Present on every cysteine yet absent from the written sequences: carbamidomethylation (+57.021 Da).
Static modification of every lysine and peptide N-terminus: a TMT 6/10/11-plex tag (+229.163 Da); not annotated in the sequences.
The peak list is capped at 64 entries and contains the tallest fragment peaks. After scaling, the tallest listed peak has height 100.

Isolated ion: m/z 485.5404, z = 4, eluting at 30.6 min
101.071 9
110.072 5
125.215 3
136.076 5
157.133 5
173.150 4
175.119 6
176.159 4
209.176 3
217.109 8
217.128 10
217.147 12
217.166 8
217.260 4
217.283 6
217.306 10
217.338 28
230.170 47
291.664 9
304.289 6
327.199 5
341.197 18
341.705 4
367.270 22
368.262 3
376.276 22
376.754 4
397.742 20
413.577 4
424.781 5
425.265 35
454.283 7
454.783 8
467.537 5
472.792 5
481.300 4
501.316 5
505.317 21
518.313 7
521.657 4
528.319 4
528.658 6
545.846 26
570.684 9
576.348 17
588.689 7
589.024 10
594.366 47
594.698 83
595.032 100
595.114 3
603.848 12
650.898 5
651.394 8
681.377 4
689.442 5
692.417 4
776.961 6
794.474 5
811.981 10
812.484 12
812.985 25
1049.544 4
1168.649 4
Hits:
#1 SHQVLLQSQLAEK (confidence 99%)
Mods: only the fixed ones | Elemental formula: C80[13C]8H149N21[15N]2O25 | Calculated mass: 1938.1304 Da | Matched intensity: 27% | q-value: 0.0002 | Neutral mass: 1938.132 Da
What each peak is: 230.17: whole tag | 376.28: y1 | 505.32: y2 | 397.74: b5^2+ | 341.20: b4^2+ | 576.35: y3 | 812.48: y12^2+ M+1 | 811.98: y12^2+ | 101.07: imm Q | 291.66: b3^2+ | 518.31: b7^2+ | 454.28: b6^2+ | 689.44: y4 | 110.07: imm H | 794.47: b5 | 681.38: b4

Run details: The specimen is from Rattus norvegicus. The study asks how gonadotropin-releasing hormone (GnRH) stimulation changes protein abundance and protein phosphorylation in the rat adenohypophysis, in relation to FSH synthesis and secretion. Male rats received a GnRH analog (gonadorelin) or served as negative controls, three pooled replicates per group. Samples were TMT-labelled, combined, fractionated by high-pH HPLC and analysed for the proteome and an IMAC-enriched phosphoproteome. Peptides were produced with trypsin as the protease. Instrument used: Q Exactive HF. Fragmentation used: HCD.